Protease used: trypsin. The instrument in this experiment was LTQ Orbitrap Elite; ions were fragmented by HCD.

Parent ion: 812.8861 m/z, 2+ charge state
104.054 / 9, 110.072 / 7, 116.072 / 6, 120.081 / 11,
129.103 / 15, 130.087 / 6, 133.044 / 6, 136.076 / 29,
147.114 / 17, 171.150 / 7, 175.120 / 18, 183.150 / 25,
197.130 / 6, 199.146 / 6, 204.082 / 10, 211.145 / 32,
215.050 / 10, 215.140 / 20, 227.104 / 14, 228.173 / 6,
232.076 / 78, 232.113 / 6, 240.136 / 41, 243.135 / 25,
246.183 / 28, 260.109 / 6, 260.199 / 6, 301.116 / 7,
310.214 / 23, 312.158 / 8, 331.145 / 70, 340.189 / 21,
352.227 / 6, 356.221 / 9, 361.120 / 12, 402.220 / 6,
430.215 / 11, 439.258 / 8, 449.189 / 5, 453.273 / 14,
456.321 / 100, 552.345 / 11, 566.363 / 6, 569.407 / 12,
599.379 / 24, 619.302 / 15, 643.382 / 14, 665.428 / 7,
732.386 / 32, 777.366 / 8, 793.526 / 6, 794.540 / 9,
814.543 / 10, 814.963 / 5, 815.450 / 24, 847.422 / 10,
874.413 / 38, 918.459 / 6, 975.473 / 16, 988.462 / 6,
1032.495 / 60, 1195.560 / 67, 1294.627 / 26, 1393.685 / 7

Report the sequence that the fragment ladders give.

Precursor record: m/z 812.8861 | charge 2+ | neutral mass 1623.758 Da.

y-ion series, C-terminus onward, starting at 19.018 (water plus a proton):
y1 175.120: +156.102 = R
y 619.302: +444.182 = a gap that this step does not resolve
y 732.386: +113.084 = L/I
y 847.422: +115.036 = D
y 918.459: +71.037 = A
y 975.473: +57.014 = G
y 1032.495: +57.022 = G
y 1195.560: +163.065 = Y
y 1294.627: +99.067 = V
y 1393.685: +99.058 = V
What remains between the final y ion and the whole peptide (MH+)? 231.08 = a gap that may be A + C(+57.02) (this step gives no order)

With a proton (1.007) as the starting point, the b ladder from the N-terminus reads:
b2 232.076: +231.069 = a gap that may be A + C(+57.02) (this step gives no order)
b3 331.145: +99.069 = V
b4 430.215: +99.070 = V

Putting the steps together: {231.069}VVYGGADL{444.182}R. This is not a full sequence. L = Leu or Ile.

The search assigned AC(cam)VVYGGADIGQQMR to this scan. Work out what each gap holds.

AC(cam) accounts for the 231.069 gap (calc. 231.068).
GQQM accounts for the 444.182 gap (calc. 444.179).
The whole peptide comes to 1623.750 Da, against 1623.758 measured.

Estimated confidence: confident
Identified fragments:
175.120	y1+
619.302	y5+
732.386	y6+
847.422	y7+
918.459	y8+
975.473	y9+
1032.495	y10+
1195.560	y11+
1294.627	y12+
1393.685	y13+
777.366	y14++
232.076	b2+
331.145	b3+
430.215	b4+
988.462	b10-H2O+
204.082	a2+
402.220	a4+
171.150	VV-CO internal
199.146	VV internal
232.113	C(cam)V-CO internal
260.109	C(cam)V internal
301.116	GGAD internal
104.054	imm M
133.044	imm C(cam)
136.076	imm Y